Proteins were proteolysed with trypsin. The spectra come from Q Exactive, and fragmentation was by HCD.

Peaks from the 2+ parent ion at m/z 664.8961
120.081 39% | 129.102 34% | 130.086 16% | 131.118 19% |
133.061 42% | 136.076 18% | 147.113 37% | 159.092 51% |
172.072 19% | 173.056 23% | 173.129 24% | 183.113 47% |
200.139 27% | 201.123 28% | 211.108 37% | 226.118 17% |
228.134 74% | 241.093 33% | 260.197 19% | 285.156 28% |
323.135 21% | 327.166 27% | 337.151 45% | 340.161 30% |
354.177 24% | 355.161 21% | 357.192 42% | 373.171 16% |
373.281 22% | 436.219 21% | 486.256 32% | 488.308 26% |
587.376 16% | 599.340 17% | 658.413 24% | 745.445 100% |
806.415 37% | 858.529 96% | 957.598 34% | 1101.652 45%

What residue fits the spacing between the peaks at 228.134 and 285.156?
The two peaks differ by 57.022; this matches glycine (G), residue mass 57.021.

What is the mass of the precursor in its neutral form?
The expression (m/z − 1.00728) × 2 evaluates to 1327.778 Da.

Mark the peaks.
y7 (745.445); y8 (858.529); b2 (228.134); int IS-H2O (183.113); y11 (1101.652); b2-NH3 (211.108); y1 (147.113); y9 (957.598); y1-H2O (129.102); int IS (201.123); b3 (285.156); a2 (200.139); y4 (488.308); y6 (658.413); b4-H2O (354.177); int IS-CO (173.129); y3 (373.281); b4-NH3 (355.161); int NG (172.072); y2 (260.197); y12-H2O++ (599.340); y1-NH3 (130.086); int SAVD (373.171); y5 (587.376)

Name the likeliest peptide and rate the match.
1) LNGSVISAVDLIK - 0.99

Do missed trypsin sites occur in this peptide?
No missed sites.